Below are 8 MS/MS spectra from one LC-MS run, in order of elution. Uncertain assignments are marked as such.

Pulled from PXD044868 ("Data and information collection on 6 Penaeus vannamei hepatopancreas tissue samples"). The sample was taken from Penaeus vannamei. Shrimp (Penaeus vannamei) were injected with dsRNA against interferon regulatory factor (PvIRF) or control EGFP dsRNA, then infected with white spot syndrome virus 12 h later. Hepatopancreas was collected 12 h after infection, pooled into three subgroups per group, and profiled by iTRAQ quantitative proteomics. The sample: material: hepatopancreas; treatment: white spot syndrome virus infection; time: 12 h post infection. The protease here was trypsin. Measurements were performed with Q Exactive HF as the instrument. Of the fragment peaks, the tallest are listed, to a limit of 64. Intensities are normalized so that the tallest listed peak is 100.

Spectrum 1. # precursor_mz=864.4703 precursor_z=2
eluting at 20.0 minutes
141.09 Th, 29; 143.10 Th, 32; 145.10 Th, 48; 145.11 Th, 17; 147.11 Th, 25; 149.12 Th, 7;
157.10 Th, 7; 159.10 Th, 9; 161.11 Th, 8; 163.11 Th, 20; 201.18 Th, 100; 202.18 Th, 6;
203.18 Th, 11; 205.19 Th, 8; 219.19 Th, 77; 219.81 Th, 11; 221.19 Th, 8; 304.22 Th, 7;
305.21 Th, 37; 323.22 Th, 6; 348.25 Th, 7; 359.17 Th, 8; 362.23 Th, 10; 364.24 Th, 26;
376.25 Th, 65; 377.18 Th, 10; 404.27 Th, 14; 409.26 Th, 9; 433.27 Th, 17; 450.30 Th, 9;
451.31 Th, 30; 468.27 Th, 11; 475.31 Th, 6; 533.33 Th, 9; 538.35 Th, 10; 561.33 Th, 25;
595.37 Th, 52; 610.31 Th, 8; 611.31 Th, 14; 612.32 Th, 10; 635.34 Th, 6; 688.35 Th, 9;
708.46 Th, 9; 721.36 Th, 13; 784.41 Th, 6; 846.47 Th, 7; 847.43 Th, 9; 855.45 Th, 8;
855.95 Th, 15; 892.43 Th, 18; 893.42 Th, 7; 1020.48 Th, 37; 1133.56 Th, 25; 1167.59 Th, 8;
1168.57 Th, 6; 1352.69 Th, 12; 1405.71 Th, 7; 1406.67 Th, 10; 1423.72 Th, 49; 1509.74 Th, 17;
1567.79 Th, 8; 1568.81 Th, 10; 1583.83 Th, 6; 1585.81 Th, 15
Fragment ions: 451.31: y1 +K[iTRAQ8plex] | 538.35: y2 +S | 595.37: y3 +G | 708.46: y4 +I | 1167.59: y8 | 1352.69: y10 +GQ | 376.25: b1 +[iTRAQ8plex]-A | 433.27: b2 +G | 561.33: b3 +Q | 721.36: b4 +C[Carbamidomethyl] | 892.43: b6 +GN | 1020.48: b7 +Q | 1133.56: b8 +I | 348.25: a1 | 533.33: a3 | 855.95: precursor-NH3 2+
Suggested sequence: [iTRAQ8plex]-AGQC[Carbamidomethyl]GNQIGSK[iTRAQ8plex] (confidence 0.99)
PTMs: an iTRAQ 8-plex tag on the N-terminus, carbamidomethylation on C4 and an iTRAQ 8-plex tag on K11
Error: +0.9 ppm

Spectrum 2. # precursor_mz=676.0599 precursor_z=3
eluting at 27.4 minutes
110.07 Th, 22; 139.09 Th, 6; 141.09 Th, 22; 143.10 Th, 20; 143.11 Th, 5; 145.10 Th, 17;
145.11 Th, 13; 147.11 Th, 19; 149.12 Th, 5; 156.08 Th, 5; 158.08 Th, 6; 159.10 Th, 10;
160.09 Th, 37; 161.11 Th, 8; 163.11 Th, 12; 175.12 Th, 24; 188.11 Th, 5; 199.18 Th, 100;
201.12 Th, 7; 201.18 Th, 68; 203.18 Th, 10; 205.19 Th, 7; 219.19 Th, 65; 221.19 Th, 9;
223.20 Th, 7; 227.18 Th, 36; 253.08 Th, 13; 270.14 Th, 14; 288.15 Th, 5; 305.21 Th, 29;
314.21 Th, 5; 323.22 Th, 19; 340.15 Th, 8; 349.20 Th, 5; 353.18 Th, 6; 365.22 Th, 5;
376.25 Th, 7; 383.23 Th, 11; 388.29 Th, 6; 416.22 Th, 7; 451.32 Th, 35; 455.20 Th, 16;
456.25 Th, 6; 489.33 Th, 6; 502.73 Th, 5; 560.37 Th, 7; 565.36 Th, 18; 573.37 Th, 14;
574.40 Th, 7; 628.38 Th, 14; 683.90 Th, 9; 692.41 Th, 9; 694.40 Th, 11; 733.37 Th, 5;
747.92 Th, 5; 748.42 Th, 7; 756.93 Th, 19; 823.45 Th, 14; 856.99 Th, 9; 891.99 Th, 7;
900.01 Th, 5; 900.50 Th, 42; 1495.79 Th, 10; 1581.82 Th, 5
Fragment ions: 451.32: y1 +K[iTRAQ8plex] | 565.36: y2 +N | 694.40: y3 +E | 823.45: y4 +E | 628.38: y5 2+ +K[iTRAQ8plex] | 692.41: y6 2+ +Q | 756.93: y7 2+ +E | 856.99: y9 2+ +SI | 900.50: y10 2+ +S | 227.18: b2 +II | 314.21: b3 +S | 683.90: y6-NH3 2+ | 747.92: y7-H2O 2+ | 748.42: y7-NH3 2+ | 891.99: y10-NH3 2+ | 383.23: b4-H2O | 199.18: a2 | 270.14: internal-ISS-H2O | 288.15: internal-ISS
Suggested sequence: IISSIEQK[iTRAQ8plex]EENK[iTRAQ8plex] (confidence 0.99)
PTMs: an iTRAQ 8-plex tag on K8 and an iTRAQ 8-plex tag on K12
Error: +0.6 ppm

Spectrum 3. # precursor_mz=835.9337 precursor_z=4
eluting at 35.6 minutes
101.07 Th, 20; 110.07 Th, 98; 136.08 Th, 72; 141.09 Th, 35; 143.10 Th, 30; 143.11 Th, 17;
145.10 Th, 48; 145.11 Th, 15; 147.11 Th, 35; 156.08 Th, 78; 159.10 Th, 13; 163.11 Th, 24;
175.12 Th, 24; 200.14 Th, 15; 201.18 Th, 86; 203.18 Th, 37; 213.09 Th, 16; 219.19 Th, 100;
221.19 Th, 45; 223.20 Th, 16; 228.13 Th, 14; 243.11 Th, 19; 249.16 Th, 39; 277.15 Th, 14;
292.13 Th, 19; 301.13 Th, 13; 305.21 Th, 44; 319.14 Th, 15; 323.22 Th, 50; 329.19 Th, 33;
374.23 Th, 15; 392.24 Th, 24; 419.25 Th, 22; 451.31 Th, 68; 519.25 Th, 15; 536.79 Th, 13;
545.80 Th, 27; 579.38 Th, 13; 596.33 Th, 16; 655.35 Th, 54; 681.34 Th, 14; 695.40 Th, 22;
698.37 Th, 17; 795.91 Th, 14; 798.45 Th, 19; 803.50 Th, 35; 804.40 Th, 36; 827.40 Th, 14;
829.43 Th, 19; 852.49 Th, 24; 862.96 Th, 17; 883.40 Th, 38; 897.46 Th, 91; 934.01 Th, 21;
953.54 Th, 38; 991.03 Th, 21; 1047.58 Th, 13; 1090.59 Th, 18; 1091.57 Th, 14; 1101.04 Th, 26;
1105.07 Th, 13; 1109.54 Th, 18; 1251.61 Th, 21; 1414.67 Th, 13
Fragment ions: 175.12: y1 +R | 329.19: y3 +PG | 655.35: y6 +PTQ | 798.45: y12 2+ | 862.96: y13 2+ +E | 934.01: y15 2+ +AA | 991.03: y16 2+ +N | 1047.58: y17 2+ +L | 1105.07: y18 2+ +D | 277.15: b2 +IY | 519.25: b4 +QN | 249.16: a2 | 101.07: immonium Q | 110.07: immonium H | 136.08: immonium Y
Suggested sequence: IYQNIQDGSLDLNAAESGVQHK[iTRAQ8plex]PTQPGR (confidence 0.90)
PTMs: an iTRAQ 8-plex tag on K22
Error: -1.7 ppm

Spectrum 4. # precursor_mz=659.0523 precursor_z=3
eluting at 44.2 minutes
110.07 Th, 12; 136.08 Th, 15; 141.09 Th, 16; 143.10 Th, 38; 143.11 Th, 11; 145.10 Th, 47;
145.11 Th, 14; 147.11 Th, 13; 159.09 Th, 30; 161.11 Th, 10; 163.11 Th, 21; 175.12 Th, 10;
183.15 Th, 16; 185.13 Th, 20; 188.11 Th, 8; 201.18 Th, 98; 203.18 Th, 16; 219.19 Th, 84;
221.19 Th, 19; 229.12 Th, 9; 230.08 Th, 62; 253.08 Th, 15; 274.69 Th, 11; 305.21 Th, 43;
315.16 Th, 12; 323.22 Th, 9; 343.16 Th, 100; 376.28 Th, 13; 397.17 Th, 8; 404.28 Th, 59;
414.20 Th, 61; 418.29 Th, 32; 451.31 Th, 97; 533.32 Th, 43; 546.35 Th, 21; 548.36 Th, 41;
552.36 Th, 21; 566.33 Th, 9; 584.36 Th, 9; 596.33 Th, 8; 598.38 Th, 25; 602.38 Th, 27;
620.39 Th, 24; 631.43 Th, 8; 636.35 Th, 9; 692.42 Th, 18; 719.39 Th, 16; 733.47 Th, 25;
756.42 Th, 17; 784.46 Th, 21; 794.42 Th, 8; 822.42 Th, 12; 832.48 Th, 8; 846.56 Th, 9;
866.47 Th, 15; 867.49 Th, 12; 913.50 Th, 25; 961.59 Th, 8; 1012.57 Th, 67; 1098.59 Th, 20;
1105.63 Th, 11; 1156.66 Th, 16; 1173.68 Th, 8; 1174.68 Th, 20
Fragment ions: 451.31: y1 +K[iTRAQ8plex] | 552.36: y2 +T | 756.42: y4 +GM[Oxidation] | 620.39: b3 +[iTRAQ8plex]-TLT | 733.47: b4 +I | 846.56: b5 +I | 961.59: b6 +D | 1105.63: b8 +SG | 692.42: y4-CH4SO | 719.39: y11-H2O 2+ | 602.38: b3-H2O | 305.21: intact tag
Suggested sequence: [iTRAQ8plex]-TLTIIDSGIGM[Oxidation]TK[iTRAQ8plex] at M+1 (confidence 0.98)
PTMs: an iTRAQ 8-plex tag on the N-terminus, oxidation on M11 and an iTRAQ 8-plex tag on K13

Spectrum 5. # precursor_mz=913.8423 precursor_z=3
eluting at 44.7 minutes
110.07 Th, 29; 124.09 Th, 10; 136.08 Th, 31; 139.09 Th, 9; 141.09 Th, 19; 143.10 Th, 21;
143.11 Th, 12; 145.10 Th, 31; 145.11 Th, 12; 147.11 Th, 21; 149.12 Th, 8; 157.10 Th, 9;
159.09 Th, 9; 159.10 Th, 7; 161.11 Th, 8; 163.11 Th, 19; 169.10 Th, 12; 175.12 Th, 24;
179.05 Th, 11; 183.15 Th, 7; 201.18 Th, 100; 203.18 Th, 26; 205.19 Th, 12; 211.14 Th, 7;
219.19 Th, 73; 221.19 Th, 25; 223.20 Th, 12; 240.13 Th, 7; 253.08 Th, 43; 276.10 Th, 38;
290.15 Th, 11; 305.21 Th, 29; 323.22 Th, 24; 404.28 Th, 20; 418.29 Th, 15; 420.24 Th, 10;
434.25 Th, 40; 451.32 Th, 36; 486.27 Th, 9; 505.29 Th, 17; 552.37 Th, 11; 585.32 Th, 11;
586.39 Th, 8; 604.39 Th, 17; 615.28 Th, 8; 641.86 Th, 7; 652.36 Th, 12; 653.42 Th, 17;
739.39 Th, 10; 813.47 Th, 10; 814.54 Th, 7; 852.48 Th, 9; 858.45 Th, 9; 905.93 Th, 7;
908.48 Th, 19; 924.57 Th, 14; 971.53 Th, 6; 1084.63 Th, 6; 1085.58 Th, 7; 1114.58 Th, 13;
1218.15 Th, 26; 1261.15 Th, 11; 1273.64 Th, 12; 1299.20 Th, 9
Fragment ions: 451.32: y1 +K[iTRAQ8plex] | 552.37: y2 +T | 653.42: y3 +T | 924.57: y6 +GTI | 813.47: y10 2+ | 434.25: b1 +[iTRAQ8plex]-E | 505.29: b2 +A | 652.36: b3 +F | 739.39: b4 +S | 852.48: b5 +L | 1114.58: b7 +FD | 908.48: b11 2+ | 1085.58: b15-H2O 2+
Suggested sequence: [iTRAQ8plex]-EAFSLFDK[iTRAQ8plex]DGN[Ammonia-loss]GTITTK[iTRAQ8plex] (confidence 0.70)

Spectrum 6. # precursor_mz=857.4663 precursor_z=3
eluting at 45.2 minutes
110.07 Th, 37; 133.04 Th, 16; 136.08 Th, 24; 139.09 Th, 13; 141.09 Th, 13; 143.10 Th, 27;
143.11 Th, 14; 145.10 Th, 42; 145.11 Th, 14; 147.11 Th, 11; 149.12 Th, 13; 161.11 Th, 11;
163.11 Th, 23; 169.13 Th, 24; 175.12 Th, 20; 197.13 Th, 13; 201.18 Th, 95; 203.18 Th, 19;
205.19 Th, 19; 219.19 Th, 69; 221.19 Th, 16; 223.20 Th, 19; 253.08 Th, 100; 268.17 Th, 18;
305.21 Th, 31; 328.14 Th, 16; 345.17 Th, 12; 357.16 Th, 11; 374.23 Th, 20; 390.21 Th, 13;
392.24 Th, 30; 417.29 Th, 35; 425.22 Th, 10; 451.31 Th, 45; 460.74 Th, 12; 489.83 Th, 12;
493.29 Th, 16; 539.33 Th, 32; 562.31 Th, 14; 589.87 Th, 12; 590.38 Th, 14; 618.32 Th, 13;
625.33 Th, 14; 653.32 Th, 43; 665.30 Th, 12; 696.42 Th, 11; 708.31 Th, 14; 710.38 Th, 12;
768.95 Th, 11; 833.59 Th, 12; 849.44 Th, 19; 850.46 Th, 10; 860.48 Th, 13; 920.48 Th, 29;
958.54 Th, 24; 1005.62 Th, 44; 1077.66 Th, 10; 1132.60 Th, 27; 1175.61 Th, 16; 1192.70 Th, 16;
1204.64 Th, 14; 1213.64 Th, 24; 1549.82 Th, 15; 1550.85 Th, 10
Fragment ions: 451.31: y1 +K[iTRAQ8plex] | 833.59: y4 +LLR | 417.29: y4 2+ | 1077.66: y6 +ED | 539.33: y6 2+ | 1192.70: y7 +D | 1549.82: y10 +EEV | 860.48: y12 2+ +AV | 958.54: y14 2+ +PV | 392.24: b1 +[iTRAQ8plex]-S | 493.29: b2 +T | 653.32: b3 +C[Carbamidomethyl] | 849.44: b5 +PV | 920.48: b6 +A | 625.33: a3 | 268.17: internal-PVA | 357.16: internal-C[Carbamidomethyl]PV | 133.04: immonium C(cam)
Suggested sequence: [iTRAQ8plex]-STC[Carbamidomethyl]PVAVEEVDEDLLRK[iTRAQ8plex] at M+2 (confidence 0.99)
PTMs: an iTRAQ 8-plex tag on the N-terminus, carbamidomethylation on C3 and an iTRAQ 8-plex tag on K17

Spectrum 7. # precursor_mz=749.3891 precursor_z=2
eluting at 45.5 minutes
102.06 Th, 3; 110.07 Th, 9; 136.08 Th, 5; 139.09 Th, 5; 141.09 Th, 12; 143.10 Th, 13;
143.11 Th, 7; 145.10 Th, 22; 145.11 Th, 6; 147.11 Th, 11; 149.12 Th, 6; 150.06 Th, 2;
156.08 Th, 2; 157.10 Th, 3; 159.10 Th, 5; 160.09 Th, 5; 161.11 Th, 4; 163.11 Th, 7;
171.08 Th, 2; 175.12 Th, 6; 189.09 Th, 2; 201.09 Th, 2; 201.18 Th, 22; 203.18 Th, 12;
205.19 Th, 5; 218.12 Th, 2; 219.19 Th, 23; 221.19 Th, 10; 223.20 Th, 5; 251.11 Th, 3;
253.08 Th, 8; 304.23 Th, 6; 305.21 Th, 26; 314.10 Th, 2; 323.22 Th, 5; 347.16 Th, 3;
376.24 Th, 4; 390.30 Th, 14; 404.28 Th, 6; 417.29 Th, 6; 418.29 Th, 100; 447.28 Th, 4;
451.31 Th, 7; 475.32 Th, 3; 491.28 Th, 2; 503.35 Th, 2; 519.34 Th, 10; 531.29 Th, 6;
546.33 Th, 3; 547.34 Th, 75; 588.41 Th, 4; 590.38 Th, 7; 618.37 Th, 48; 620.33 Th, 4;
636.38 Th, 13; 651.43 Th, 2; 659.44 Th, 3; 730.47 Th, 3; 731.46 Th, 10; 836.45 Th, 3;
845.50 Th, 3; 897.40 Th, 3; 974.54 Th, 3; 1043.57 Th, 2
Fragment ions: 150.06: y1 +M | 251.11: y2 +T | 475.32: b2 +[iTRAQ8plex]-GI | 588.41: b3 +L | 659.44: b4 +A | 730.47: b5 +A | 845.50: b6 +D | 974.54: b7 +E | 1043.57: b8-H2O | 102.06: immonium E
Suggested sequence: [iTRAQ8plex]-GILAADESVSTM (confidence 0.90)
PTMs: an iTRAQ 8-plex tag on the N-terminus
Error: -4.2 ppm

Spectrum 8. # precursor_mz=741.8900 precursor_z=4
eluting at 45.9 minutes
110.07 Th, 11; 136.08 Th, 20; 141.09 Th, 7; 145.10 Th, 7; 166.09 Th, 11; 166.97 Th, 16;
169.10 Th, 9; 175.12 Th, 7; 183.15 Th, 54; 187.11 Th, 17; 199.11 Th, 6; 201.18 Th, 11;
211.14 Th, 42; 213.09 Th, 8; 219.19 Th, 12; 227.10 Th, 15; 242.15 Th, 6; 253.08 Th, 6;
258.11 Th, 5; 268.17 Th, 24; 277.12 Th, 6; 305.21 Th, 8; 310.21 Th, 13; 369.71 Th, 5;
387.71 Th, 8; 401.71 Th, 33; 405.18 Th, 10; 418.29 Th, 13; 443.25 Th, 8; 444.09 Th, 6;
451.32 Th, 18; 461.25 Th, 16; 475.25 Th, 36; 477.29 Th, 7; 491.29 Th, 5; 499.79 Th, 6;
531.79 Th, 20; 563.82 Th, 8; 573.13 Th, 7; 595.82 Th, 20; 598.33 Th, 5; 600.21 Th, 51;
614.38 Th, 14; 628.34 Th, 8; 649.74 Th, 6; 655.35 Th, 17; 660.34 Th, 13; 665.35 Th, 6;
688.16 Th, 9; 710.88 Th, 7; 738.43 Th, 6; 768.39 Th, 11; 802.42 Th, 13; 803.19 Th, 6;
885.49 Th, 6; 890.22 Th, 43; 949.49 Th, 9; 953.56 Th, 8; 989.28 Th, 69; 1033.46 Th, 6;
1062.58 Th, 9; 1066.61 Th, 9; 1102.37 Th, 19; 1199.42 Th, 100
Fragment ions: 451.32: y1 +K[iTRAQ8plex] | 614.38: y2 +Y | 953.56: y5 +PEI | 477.29: y5 2+ | 491.29: b1 +[iTRAQ8plex]-W | 598.33: b7 2+ | 655.35: b8 2+ +N | 768.39: b10 2+ +PE | 110.07: immonium H | 136.08: immonium Y
Suggested sequence: [iTRAQ8plex]-WIHPEIDNPEYTPDPEIYK[iTRAQ8plex] (confidence 0.70)